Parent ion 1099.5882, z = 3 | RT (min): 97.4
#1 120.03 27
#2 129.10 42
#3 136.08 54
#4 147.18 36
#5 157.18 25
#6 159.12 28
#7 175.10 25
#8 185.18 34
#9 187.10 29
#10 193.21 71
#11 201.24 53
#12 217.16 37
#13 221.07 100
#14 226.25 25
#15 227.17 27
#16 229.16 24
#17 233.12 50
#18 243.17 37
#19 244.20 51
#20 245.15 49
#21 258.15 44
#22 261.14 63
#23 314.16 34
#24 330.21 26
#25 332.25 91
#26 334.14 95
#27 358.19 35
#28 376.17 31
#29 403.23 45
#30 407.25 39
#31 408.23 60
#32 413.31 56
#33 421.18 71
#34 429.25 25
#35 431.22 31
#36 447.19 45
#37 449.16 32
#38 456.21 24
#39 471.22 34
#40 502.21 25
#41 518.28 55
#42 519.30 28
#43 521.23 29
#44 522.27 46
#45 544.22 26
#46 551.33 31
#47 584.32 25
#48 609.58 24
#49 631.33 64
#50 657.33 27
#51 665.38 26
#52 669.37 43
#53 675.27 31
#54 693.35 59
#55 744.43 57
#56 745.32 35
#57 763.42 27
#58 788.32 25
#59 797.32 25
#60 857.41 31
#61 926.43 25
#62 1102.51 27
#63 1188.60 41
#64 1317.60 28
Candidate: GYLSPYFINKPETGAVELESPFILLADK[Carbamidomethyl]K
Reliability: low
Measured neutral mass: 3295.743 Da
Ion assignments: 221.07 -> b2 | 334.14 -> b3 | 332.25 -> y2 | 421.18 -> b4 | 631.33 -> y5 | 744.43 -> y6 | 518.28 -> y4 or b5 | 136.08 -> immonium Y | 447.19 -> y3 | 129.10 -> y1-H2O | 1188.60 -> y10 | 147.18 -> y1 | 745.32 -> y6 M+1 | 314.16 -> y2-H2O | 857.41 -> y7 | 551.33 -> y9++ | 1317.60 -> y11 | 120.03 -> immonium F | 429.25 -> y3-H2O or y7++

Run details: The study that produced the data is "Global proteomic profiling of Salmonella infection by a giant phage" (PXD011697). Organism of origin: Salmonella phage SPN3US. The study asks whether mass spectrometry can characterise the proteome of the giant Salmonella phage SPN3US during liquid infection of Salmonella Typhimurium. Cultures were infected with phage or mock-infected with buffer and sampled at several time points after infection. Whole-cell proteins were separated by SDS-PAGE and each lane was cut into slices for LC-MS/MS. Sample details: material: cells; medium: M9CA medium with glucose. Protein digestion was performed with trypsin. Acquired on Orbitrap Fusion Lumos. The fragment scans are low resolution (about ±0.5 m/z).